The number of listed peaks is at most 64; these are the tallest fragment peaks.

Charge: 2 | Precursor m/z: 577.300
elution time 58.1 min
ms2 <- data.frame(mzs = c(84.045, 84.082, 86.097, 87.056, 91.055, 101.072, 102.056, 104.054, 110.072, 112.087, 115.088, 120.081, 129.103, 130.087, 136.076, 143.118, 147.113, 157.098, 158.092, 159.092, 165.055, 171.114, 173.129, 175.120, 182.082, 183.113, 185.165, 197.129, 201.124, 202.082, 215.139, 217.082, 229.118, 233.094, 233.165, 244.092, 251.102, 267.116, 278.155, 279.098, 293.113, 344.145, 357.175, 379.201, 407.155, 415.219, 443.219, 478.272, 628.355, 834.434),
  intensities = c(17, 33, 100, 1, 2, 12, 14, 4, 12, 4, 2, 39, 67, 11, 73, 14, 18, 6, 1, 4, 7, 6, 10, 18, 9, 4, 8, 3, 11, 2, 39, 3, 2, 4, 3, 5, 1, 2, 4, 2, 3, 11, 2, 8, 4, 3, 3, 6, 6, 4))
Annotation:
84.045 → Q-NH3 immonium
84.082 → K-NH3 immonium
86.097 → L/I immonium
101.072 → Q immonium
104.054 → M immonium
129.103 → a2
130.087 → y1-NH3
136.076 → Y immonium
147.113 → y1
157.098 → b2
173.129 → int. VT-CO
183.113 → int. VT-H2O
201.124 → int. VT
233.094 → int. TM
244.092 → int. DQ
251.102 → int. YD-CO
278.155 → y2
279.098 → int. YD
357.175 → int. DQI
379.201 → y3
407.155 → int. YDQ
478.272 → y4
834.434 → y7
Best match: GVYDQIVTMK
Confidence: high
Calculated monoisotopic mass: 1152.5849 Da
Matched intensity: 65%
Backbone bonds with an ion: 6 of 9
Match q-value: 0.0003
Order not fixed by the main ion series: G1-V2, D4-I6

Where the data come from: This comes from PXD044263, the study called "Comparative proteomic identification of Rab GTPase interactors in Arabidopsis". This sample is of Arabidopsis thaliana origin. enzyme=trypsin. The experiment used Q Exactive as its mass spectrometer.